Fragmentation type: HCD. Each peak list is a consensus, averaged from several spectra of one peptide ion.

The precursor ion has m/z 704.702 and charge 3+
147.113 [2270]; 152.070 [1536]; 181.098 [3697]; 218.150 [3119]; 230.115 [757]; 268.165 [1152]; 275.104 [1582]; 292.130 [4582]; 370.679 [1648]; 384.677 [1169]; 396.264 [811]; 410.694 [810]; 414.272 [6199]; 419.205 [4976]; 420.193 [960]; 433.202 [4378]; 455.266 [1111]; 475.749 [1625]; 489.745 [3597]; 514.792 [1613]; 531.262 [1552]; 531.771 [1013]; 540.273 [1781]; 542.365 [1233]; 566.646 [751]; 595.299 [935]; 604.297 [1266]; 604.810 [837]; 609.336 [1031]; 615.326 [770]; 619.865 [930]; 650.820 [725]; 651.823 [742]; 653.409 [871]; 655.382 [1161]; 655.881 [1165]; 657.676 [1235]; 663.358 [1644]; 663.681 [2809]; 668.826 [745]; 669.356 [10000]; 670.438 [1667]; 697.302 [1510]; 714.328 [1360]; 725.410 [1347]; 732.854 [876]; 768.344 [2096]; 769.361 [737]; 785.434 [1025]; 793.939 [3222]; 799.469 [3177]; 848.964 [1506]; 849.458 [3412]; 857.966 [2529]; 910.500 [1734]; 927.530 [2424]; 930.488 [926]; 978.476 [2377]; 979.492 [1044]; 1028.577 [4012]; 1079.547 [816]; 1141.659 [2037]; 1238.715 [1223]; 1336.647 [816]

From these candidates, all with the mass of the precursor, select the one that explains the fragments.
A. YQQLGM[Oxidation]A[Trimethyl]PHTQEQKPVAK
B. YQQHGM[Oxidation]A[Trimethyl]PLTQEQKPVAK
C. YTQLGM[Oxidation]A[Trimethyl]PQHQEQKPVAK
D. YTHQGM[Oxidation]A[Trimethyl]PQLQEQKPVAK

B: YQQHGM[Oxidation]A[Trimethyl]PLTQEQKPVAK. Number of matched b and y ions: 11 for A, 13 for B, 7 for C and 7 for D.

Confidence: 0.95
Annotated peaks: 414.272 [y(4)] | 292.130 [b(2)] | 1028.577 [y(9)] | 799.469 [y(7)] | 218.150 [y(2)] | 927.530 [y(8)] | 147.113 [y(1)] | 1141.659 [y(10)] | 910.500 [y(8)-NH3] | 514.792 [y(9)^2] | 275.104 [b(2)-NH3] | 697.302 [b(6)-CH4SO] | 542.365 [y(5)] | 1238.715 [y(11)] | 268.165 [internal-PVA] | 455.266 [y(8)-H2O^2] | 420.193 [b(3)] | 619.865 [y(11)^2] | 396.264 [y(4)-H2O]